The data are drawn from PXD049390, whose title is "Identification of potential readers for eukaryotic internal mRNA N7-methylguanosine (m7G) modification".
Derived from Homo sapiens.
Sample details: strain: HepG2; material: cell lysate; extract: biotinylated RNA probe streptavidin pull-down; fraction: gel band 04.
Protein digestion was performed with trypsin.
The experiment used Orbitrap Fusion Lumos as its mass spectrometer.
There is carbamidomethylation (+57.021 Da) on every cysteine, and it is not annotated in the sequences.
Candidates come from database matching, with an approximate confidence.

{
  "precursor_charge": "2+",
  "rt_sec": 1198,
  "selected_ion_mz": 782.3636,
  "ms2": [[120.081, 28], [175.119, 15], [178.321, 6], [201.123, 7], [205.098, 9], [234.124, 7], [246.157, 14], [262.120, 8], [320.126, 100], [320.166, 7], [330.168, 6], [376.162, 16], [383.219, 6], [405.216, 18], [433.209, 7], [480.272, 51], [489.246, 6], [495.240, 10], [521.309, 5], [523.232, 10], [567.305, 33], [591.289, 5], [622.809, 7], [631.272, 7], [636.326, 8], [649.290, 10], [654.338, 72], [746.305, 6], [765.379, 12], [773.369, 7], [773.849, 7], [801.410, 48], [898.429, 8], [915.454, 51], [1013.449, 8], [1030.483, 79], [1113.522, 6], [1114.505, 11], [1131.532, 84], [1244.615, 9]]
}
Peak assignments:
120.081,imm. F
175.119,y1
205.098,b2
234.124,NF-CO internal
246.157,y2
262.120,NF internal
320.126,b3
330.168,DLT internal
383.219,y3
405.216,a4
433.209,b4
480.272,y4
567.305,y5
622.809,y11^2
631.272,b6-H2O
636.326,y6-H2O
649.290,b6
654.338,y6
746.305,b7-NH3
773.369,prec-H2O^2
773.849,prec-NH3^2
801.410,y7
898.429,y8-NH3
915.454,y8
1013.449,y9-NH3
1030.483,y9
1113.522,y10-H2O
1114.505,y10-NH3
1131.532,y10
1244.615,y11
Likeliest peptide: FGDLTDNFSSPHAR (confidence 99%)
Modified residues: none; Chemical formula: C68H98N20O23; Monoisotopic mass: 1562.7114 Da; Error: +0.8 ppm; Intensity explained: 90%; Source protein: Double-stranded RNA-specific editase 1 (ADARB1, P78563); Position in protein: 335-348; Species: Homo sapiens; Order not shown by the fragments: F1-G2